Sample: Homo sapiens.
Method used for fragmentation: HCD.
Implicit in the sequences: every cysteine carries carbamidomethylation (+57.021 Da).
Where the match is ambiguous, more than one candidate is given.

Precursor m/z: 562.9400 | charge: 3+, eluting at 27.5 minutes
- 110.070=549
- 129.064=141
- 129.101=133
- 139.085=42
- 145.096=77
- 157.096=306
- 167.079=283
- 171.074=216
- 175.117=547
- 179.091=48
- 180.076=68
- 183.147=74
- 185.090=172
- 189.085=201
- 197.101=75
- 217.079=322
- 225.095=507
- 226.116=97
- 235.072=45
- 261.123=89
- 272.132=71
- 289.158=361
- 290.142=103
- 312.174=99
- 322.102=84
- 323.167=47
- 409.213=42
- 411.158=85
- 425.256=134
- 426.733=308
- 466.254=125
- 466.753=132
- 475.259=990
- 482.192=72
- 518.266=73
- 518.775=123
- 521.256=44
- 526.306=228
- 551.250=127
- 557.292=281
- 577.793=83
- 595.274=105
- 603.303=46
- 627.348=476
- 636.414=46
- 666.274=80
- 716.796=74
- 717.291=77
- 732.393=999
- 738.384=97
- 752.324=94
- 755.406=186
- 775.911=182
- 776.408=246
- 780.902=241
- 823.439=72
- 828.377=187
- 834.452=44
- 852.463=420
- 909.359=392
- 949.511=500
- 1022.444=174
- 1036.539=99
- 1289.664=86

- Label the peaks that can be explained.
  175.117 y1 +R | 312.174 y2 +H | 425.256 y3 +L | 526.306 y4 +T | 627.348 y5 +T | 755.406 y6 +Q | 852.463 y7 +P | 426.733 y7 2+ | 949.511 y8 +P | 475.259 y8 2+ | 1036.539 y9 +S | 518.775 y9 2+ | 217.079 b2 +TD | 738.384 y6-NH3 | 834.452 y7-H2O | 466.254 y8-H2O 2+ | 189.085 a2 | 157.096 SP-CO internal | 167.079 SP-H2O internal | 185.090 SP internal | 226.116 PQ internal | 235.072 SM(ox) internal | 261.123 M(ox)L internal | 322.102 SSM(ox) internal | 323.167 PPQ internal | 110.070 immonium H | 466.753 y8-H2O 2+ isotope

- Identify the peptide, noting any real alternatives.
  TDSSM(ox)LSPPQTTLHR, probability 99%

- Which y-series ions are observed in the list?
  y1, y2, y3, y4, y5, y6, y7, y8 and y9.

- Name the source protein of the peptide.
  Myocyte-specific enhancer factor 2A (MEF2A, Q02078), residues 175 to 189.

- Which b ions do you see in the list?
  b2.